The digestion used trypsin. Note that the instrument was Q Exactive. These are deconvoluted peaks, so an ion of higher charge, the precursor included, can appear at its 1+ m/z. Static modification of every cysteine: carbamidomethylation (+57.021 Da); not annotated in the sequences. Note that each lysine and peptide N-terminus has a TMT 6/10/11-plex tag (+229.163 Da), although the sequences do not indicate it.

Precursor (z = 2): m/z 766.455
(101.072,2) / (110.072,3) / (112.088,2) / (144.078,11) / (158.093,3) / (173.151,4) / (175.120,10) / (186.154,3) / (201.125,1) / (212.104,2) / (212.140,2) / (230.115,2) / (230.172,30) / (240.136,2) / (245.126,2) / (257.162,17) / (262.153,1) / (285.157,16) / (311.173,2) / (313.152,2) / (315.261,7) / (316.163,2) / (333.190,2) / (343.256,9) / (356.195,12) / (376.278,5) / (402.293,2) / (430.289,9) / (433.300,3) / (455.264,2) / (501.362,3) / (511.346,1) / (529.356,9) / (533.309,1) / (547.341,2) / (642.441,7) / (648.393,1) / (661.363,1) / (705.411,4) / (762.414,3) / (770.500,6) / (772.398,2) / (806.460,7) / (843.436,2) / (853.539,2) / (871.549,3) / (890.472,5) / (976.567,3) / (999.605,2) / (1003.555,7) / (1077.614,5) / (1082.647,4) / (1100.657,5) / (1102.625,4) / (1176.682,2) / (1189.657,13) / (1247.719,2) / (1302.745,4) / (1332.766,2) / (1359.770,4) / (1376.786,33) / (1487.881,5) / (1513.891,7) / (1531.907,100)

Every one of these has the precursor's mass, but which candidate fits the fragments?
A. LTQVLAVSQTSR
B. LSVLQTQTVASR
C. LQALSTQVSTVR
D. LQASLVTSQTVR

Option B: LSVLQTQTVASR.

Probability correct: 0.99
Peak annotations: 101.07 (imm. Q), 112.09 (imm. R-17), 158.09 (y1-17), 175.12 (y1), 230.17 (intact tag), 245.13 (y2-17), 262.15 (y2), 315.26 (a1), 316.16 (y3-17), 333.19 (y3), 343.26 (b1), 402.29 (a2), 430.29 (b2), 501.36 (a3), 511.35 (b3-18), 529.36 (b3), 533.31 (y5), 642.44 (b4), 661.36 (y6), 762.41 (y7), 770.50 (b5), 853.54 (b6-18), 871.55 (b6), 890.47 (y8), 999.61 (b7), 1003.56 (y9), 1082.65 (b8-18), 1100.66 (b8), 1102.63 (y10), 1189.66 (y11), 1531.91 (precursor)